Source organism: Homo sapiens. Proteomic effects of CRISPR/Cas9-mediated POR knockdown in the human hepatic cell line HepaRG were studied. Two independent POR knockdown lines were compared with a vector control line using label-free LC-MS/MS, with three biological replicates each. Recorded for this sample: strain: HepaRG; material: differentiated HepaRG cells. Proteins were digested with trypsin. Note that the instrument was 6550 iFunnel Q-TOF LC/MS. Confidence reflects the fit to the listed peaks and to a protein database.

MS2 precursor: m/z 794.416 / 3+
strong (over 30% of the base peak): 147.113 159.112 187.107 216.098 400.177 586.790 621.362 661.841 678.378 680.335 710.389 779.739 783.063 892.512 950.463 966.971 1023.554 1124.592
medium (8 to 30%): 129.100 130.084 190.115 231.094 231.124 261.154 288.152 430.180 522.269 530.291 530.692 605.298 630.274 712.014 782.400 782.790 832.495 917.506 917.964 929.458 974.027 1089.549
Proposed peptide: SVTELNGDIITNTMTLGDIVFK
Posterior probability: 0.90
Mods: none
Theoretical neutral mass: 2380.2196 Da
Matched intensity: 53%
Backbone bonds with an ion: 10 of 21
Order not shown by the fragments: S1-V2, E4-L5, N6-I9, I10-N12, T15-L16, D18-F21
Assigned peaks:
147.113  y1
621.362  y5
678.378  y6
892.512  y8
1023.554  y9
1124.592  y10
187.107  b2
288.152  b3
530.291  b5
929.458  b9
130.084  y1-17
661.841  y12-17^2
917.964  y17-17^2
974.027  y18-18^2
1089.549  y20-17^2
159.112  a2
216.098  int. TN